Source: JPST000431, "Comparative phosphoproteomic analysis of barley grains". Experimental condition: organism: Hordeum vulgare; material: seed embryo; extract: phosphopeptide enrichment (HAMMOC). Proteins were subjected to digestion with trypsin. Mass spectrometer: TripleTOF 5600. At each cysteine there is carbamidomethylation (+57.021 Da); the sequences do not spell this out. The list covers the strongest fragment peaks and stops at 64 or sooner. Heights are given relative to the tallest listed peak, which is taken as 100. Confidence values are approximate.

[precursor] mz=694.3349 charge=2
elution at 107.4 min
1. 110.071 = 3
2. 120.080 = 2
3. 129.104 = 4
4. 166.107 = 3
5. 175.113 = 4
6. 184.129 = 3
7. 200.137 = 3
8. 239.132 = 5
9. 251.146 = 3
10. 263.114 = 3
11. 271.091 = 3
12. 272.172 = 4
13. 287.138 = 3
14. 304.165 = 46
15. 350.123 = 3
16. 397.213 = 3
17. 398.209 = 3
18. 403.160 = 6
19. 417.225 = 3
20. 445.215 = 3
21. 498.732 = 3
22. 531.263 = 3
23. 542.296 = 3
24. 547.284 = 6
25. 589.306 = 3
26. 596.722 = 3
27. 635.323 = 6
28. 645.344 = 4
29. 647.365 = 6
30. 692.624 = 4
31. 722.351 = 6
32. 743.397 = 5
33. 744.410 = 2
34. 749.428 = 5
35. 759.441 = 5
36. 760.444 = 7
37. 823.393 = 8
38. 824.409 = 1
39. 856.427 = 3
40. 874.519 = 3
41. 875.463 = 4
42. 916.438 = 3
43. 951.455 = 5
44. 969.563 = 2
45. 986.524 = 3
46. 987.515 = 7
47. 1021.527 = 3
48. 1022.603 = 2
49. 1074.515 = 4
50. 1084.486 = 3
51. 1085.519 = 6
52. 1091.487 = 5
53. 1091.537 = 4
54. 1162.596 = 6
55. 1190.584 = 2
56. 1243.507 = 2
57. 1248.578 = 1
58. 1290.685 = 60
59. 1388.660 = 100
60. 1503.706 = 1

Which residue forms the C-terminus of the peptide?
R = arginine.

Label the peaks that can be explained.
304.165 y_2
547.284 y_4
759.441 y_6
1021.527 y_8
200.137 b_2
1084.486 b_9
287.138 y_2-NH3
531.263 b_5-H3PO4
743.397 b_7-H3PO4
951.455 b_8-H2O
986.524 b_9-H3PO4
645.344 parent-H3PO4(2+)
120.080 imm. F

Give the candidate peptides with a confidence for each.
{"KAS[+79.9663]FDLVKDER": "firm"}

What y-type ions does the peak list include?
y2, y4, y6 and y8.

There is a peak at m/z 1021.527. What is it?
The m/z 1021.527 peak is y_8, meaning the last 8 residues (FDLVKDER), charge 1+.